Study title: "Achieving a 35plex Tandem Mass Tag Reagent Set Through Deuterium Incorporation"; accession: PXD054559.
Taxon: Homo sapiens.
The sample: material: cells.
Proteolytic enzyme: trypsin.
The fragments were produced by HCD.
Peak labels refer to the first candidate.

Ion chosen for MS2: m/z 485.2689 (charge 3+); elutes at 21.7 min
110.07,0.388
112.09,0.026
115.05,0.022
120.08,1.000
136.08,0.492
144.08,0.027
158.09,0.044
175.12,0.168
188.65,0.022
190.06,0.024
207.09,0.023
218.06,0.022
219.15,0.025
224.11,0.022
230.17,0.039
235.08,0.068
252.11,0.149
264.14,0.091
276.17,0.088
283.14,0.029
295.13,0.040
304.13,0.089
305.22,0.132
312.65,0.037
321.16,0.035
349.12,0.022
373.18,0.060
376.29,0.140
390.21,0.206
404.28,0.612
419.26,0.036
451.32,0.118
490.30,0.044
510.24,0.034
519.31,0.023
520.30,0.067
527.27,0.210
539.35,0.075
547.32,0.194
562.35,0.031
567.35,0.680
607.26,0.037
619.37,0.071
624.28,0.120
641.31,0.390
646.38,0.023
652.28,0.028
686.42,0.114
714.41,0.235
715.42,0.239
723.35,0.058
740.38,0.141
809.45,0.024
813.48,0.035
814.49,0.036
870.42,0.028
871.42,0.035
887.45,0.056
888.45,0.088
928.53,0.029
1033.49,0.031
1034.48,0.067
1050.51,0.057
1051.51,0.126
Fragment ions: 110.07 -> imm. H, 112.09 -> imm. R-NH3, 120.08 -> imm. F, 136.08 -> imm. Y, 158.09 -> y1-NH3, 175.12 -> y1, 224.11 -> int(NH-CO), 252.11 -> int(NH), 264.14 -> y4(2+), 276.17 -> y2, 305.22 -> whole tag, 312.65 -> y5-NH3(2+), 321.16 -> y5(2+), 373.18 -> y3-NH3, 376.29 -> a1, 390.21 -> y3, 404.28 -> b1, 510.24 -> y4-NH3, 527.27 -> y4, 539.35 -> a2, 567.35 -> b2, 624.28 -> y5-NH3, 641.31 -> y5, 686.42 -> a3, 714.41 -> b3, 723.35 -> y6-NH3, 740.38 -> y6, 813.48 -> b4, 814.49 -> b4+i, 870.42 -> y7-NH3, 887.45 -> y7, 1033.49 -> y8-NH3, 1050.51 -> y8
Possible sequences:
1. (tmtpro)-VYFVNHNTR - 99%
Calculated monoisotopic mass: 1452.7798 Da | Precursor mass error: +3.5 ppm | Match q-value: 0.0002 | From protein: E3 ubiquitin-protein ligase Itchy homolog (ITCH, Q96J02) | Location: 454-462 | Protein's organism: Homo sapiens | Measured neutral mass: 1452.785 Da